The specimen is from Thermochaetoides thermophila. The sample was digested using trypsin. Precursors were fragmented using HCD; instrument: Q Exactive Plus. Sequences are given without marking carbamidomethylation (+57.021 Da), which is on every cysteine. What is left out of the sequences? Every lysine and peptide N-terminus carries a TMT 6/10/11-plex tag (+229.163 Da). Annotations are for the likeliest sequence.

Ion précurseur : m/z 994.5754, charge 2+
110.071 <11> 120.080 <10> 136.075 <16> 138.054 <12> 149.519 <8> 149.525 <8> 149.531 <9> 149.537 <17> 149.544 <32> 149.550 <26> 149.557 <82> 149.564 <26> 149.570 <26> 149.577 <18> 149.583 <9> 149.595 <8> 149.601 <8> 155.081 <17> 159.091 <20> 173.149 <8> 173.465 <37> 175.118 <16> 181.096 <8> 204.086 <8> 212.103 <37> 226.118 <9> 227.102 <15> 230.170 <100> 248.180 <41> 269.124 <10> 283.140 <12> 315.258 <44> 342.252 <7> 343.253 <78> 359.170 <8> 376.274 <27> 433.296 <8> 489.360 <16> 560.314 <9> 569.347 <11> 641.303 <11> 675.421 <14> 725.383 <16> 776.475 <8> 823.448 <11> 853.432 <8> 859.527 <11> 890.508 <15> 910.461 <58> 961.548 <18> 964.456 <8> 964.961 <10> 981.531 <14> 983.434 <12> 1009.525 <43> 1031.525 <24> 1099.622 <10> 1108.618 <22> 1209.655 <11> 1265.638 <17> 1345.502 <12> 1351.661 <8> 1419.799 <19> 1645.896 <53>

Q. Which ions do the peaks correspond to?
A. y1 at 376.27, y2 at 489.36, y4 at 675.42, y5 at 776.48, y6 at 890.51, y7 at 961.55, y8 at 1108.62, y9 at 1209.66, y11 at 1419.80, y13 at 1645.90, y13++ at 823.45, b1 at 343.25, b3 at 569.35, a1 at 315.26, immonium F at 120.08, cleaved tag at 230.17

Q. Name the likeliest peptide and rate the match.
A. IPEPLTFANTGELK, probability 99%

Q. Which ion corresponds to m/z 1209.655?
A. m/z 1209.655, ion y9, the last 9 residues (TFANTGELK), charge 1+.

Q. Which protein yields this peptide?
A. Putative sulfate transporter protein (CTHT_0064740, G0SG21, Chaetomium thermophilum), residues 603 to 616.

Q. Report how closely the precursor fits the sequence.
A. Theory gives m/z 994.5771; the error is then -1.7 ppm.

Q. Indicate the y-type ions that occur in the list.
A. y1, y2, y4, y5, y6, y7, y8, y9, y11 and y13.